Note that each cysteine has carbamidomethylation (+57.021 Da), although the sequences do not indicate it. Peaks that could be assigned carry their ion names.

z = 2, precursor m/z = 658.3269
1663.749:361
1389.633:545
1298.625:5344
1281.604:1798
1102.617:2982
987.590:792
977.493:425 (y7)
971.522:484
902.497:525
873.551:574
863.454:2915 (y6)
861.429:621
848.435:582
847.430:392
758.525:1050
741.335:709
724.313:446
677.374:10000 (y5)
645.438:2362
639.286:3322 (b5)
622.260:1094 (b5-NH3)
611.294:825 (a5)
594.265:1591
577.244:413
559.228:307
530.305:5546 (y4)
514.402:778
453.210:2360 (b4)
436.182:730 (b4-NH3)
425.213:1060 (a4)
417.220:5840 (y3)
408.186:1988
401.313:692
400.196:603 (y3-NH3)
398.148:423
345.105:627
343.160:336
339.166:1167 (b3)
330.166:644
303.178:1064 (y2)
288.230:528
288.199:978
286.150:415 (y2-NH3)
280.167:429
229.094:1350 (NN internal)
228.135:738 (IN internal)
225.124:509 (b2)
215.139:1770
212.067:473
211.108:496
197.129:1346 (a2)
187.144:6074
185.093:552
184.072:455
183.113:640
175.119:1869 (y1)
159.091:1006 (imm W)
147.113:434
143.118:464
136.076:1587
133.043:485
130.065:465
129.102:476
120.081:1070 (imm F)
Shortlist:
1. (pyro)-QINNWFINQR - 0.90
PTMs: cyclisation to pyroglutamate on the N-terminus | Molecular formula: C60H86N18O16 | Calculated mass: 1314.6469 Da | Precursor error: -5.8 ppm | Matched intensity: 51% | Backbone bonds with an ion: 8 of 9 | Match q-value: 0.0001 | Precursor neutral mass: 1314.639 Da | Order not fixed by the main ion series: Q1-I2

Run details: Taxonomy: Arabidopsis thaliana. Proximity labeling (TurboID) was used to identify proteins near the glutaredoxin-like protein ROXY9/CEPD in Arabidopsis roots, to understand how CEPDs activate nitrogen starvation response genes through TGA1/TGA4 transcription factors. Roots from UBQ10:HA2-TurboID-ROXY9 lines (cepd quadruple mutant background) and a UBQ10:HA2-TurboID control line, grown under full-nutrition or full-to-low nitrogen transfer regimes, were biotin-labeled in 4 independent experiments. Sample details: strain: Col-0; material: root; treatment: biotin 150 µM, 1 h; extract: streptavidin pull-down of biotinylated proteins. Digestion of the proteins employed trypsin. What were the spectra measured on? Q Exactive HF. Charge deconvolution was applied to those fragments whose charge was readable.